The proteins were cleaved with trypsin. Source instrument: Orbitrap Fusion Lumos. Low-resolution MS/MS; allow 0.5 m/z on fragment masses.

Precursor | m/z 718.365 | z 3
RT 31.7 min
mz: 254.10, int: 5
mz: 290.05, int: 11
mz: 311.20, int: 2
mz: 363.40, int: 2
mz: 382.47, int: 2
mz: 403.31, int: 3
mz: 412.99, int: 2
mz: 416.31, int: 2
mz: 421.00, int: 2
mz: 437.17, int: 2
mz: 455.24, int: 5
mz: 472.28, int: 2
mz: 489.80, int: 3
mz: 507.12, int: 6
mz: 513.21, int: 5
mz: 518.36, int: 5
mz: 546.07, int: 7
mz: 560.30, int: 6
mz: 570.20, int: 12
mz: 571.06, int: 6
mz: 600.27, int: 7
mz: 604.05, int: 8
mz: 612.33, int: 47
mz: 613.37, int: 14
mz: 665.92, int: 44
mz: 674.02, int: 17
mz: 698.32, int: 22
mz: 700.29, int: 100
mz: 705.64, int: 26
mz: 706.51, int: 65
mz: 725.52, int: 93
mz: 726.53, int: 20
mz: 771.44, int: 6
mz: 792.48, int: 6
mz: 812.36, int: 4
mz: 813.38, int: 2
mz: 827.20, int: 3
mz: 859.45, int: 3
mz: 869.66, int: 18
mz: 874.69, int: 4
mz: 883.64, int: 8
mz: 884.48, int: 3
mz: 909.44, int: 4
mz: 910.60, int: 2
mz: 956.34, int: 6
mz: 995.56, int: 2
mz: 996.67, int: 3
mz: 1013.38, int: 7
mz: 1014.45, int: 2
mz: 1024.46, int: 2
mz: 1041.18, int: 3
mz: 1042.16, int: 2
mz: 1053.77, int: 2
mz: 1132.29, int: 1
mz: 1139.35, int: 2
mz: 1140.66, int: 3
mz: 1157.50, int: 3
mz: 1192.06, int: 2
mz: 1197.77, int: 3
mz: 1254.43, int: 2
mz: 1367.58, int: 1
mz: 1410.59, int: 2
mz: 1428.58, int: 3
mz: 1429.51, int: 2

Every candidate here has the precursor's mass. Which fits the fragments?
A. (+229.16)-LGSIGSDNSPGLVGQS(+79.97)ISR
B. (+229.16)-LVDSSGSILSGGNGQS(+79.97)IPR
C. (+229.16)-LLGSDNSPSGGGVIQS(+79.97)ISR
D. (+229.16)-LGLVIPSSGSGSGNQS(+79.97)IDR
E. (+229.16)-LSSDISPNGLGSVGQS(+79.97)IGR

Answer: D

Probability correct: 0.99
Labelled peaks: 725.52 b5+; 612.33 b4+; 665.92 y14-H3PO4++ or y13++; 705.64 y14-H2O++; 698.32 y5+; 726.53 b5+ M+1; 613.37 b4+ M+1; 570.20 y4+; 290.05 y2+; 883.64 b17-H3PO4++; 600.27 y5-H3PO4+; 1013.38 y9+; 792.48 b15++; 956.34 y8+; 507.12 y9++; 513.21 b3+; 518.36 b9-H2O++; 812.36 y6+; 909.44 b7+; 1157.50 y11+; 827.20 b16-H3PO4++; 996.67 b8+; 403.31 y3+; 1428.58 y14+; 1197.77 b11+; 1140.66 b10+; 1053.77 b9+; 910.60 b7+ M+1; 472.28 y4-H3PO4+; 1014.45 y9+ M+1; 813.38 y6+ M+1; 1429.51 y14+ M+1